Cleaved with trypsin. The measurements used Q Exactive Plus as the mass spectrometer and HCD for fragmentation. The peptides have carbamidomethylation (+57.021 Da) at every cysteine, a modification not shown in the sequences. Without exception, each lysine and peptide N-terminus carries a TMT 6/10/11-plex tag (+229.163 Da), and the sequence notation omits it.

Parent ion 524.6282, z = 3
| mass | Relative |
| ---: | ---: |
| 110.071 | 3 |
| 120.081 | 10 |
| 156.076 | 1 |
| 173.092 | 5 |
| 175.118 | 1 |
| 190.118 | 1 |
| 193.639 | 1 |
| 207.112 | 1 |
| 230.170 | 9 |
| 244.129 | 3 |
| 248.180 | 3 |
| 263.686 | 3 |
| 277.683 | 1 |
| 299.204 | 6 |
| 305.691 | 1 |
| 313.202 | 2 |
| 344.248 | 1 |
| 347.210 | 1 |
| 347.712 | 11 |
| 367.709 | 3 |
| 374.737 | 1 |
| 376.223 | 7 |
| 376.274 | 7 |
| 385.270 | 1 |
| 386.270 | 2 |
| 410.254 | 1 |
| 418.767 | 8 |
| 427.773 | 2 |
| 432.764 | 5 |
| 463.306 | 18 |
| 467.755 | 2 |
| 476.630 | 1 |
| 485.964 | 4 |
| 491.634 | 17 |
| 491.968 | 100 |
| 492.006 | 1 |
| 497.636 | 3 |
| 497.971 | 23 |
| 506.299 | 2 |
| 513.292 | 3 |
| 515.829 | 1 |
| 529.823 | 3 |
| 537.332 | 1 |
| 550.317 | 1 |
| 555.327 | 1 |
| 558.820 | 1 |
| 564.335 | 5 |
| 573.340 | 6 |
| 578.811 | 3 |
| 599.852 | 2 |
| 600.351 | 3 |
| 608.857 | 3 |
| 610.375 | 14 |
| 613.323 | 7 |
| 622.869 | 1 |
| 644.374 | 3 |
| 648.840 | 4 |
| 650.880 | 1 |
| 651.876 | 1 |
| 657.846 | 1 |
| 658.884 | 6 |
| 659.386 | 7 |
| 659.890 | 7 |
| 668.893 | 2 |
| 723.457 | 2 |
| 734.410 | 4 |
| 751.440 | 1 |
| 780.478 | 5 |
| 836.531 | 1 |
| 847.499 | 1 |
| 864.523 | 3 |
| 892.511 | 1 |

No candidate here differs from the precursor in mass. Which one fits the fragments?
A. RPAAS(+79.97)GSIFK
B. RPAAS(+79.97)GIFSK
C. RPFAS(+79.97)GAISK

B, which is RPAAS(+79.97)GIFSK. Count the b and y ions that match: 7 for A, 10 for B and 4 for C.

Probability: 99%
Assigned peaks: 120.081 -> immonium F; 193.639 -> b1^2+; 230.170 -> whole tag; 277.683 -> b3^2+; 305.691 -> y3^2+; 313.202 -> b4^2+; 347.712 -> b5-H3PO4^2+; 376.223 -> b6-H3PO4^2+; 376.274 -> y1; 386.270 -> b1; 432.764 -> b7-H3PO4^2+; 463.306 -> y2; 491.968 -> precursor-H3PO4^3+; 506.299 -> b8-H3PO4^2+; 537.332 -> b3-NH3; 610.375 -> y3; 723.457 -> y4; 751.440 -> b6-H3PO4; 780.478 -> y5; 864.523 -> b7-H3PO4